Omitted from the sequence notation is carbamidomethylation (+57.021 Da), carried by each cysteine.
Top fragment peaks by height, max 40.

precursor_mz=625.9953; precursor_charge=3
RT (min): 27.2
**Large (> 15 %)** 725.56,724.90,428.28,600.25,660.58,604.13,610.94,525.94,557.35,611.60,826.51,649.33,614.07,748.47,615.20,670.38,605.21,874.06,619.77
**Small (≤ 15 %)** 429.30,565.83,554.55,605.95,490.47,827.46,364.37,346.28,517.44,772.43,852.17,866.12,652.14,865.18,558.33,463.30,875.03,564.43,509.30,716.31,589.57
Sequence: NCHIGAGAVVAGVLEPPSK [90%]
Formula: C81H134N24O25S; Backbone bonds with an ion: 6 of 18; Source protein: 2,3,4,5-tetrahydropyridine-2,6-dicarboxylate N-acetyltransferase (dapH, A0AAC9QU90); Protein positions: 153-171; Organism: Eubacterium limosum; Order taken from the database: N1-V10, P16-K19
Ions assigned: [(428.28, "y4+"), (429.30, "y4+ M+1"), (490.47, "b10++"), (525.94, "b11++"), (554.55, "b12++"), (557.35, "y5+"), (558.33, "y5+ M+1"), (564.43, "b5-H2O+"), (604.13, "b13++"), (660.58, "b14++"), (670.38, "y6+"), (724.90, "b15++"), (826.51, "y8+"), (827.46, "y8+ M+1")]

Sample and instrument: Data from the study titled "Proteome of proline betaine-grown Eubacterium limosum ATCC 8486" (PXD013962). The sample under study is from Eubacterium limosum. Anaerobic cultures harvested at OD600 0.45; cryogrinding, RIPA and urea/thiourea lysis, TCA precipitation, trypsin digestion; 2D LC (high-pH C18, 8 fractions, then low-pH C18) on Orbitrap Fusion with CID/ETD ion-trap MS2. Sample conditions: strain: ATCC 8486; material: cells; medium: defined medium with 50 mM proline betaine; treatment: growth substrate proline betaine. Protein cleavage by trypsin. Instrument: Orbitrap Fusion. Fragment masses are of low resolution, good to about 0.5 m/z.